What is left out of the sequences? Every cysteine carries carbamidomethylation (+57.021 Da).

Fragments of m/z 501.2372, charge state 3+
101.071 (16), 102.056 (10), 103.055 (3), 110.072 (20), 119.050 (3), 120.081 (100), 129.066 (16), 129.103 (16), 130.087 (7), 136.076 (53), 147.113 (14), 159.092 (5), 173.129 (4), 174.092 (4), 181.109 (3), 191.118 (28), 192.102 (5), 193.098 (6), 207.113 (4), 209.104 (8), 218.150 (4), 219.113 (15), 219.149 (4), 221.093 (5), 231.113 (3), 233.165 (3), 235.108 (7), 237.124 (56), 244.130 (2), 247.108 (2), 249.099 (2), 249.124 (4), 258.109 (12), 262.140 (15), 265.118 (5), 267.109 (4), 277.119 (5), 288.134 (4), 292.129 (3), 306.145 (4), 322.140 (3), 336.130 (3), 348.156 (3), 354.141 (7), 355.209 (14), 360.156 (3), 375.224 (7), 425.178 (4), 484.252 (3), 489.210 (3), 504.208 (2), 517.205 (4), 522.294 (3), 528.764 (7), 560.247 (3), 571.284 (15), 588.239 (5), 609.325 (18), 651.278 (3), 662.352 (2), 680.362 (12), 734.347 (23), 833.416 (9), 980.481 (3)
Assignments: 147.113: y1 +K | 218.150: y2 +A | 355.209: y3 +H | 484.252: y4 +E | 571.284: y5 +S | 734.347: y6 +Y | 833.416: y7 +V | 980.481: y8 +F | 265.118: b2 +TY | 322.140: b3 +G | 129.103: y1-H2O | 130.087: y1-NH3 | 247.108: b2-H2O | 504.208: b5-H2O | 651.278: b6-H2O | 237.124: a2 | 101.071: internal GA-CO | 129.066: internal GA | 181.109: internal HA-CO | 193.098: internal YG-CO | 209.104: internal HA | 221.093: internal YG | 249.099: internal EH-H2O | 249.124: internal EF-CO | 258.109: internal GAE | 267.109: internal EH | 277.119: internal EF | 292.129: internal YGA | 336.130: internal SEH-H2O | 348.156: internal AEF | 354.141: internal SEH | 425.178: internal SEHA | 517.205: internal YSEH | 102.056: E immonium | 110.072: H immonium | 120.081: F immonium | 136.076: Y immonium
Proposed peptides:
* TYGAEFVYSEHAK, 99%
Modified residues: none
Precursor mass error: +0.8 ppm
Share of listed intensity explained: 72%
Protein match: DnaJ heat shock protein family (Hsp40) member C13 (Dnajc13, D4AFX7)
Measured neutral mass: 1500.690 Da
Stretches of unproven order: T1-Y2, A4-E5

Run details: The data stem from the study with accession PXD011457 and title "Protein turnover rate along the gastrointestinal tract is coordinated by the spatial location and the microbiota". The sample was prepared from Mus musculus. The digestion used trypsin. Note that fragmentation was by HCD.